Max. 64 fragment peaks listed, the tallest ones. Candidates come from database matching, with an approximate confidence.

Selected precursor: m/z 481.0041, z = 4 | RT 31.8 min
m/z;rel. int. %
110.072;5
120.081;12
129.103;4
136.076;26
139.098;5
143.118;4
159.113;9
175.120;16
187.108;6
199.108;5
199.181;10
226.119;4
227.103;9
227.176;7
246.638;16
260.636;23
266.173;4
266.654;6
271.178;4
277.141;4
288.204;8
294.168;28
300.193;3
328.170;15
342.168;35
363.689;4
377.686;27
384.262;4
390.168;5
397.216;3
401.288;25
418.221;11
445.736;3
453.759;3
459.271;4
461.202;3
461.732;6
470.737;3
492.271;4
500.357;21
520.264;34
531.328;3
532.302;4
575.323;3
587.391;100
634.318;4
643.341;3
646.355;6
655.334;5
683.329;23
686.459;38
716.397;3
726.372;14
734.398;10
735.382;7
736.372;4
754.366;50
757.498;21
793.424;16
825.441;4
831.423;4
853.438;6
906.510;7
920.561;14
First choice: FRNPQEGSVIFDDKIR (99%)
Monoisotopic mass: 1919.9854 Da
Error: +1.0 ppm
Share of listed intensity explained: 23%
Bonds covered: 9 of 15
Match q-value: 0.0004
Observed mass: 1919.987 Da
Stretches of unproven order: F1-N3, P4-Q5, G7-V9, D13-K14
Ions assigned:
120.081 F immonium
175.120 y1
271.178 y2-17
288.204 y2
300.193 internal SVI
377.686 b6-18^2
397.216 y6^2
418.221 b3
453.759 y7^2
531.328 y4
575.323 y10^2
643.341 b5
646.355 y5
754.366 b6-18
793.424 y6
906.510 y7
Likely interfering peptide: RHPEYAVSVLLR, 3+, precursor 480.61. Ions: b2 294.168, y3 401.288, y4 500.357, b4 520.264, y5 587.391, b5 683.329, y6 686.459, y7 757.498, b7 853.438, y8 920.561

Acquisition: enzyme=trypsin. MS instrument: Orbitrap Fusion Lumos | fragmentation: HCD.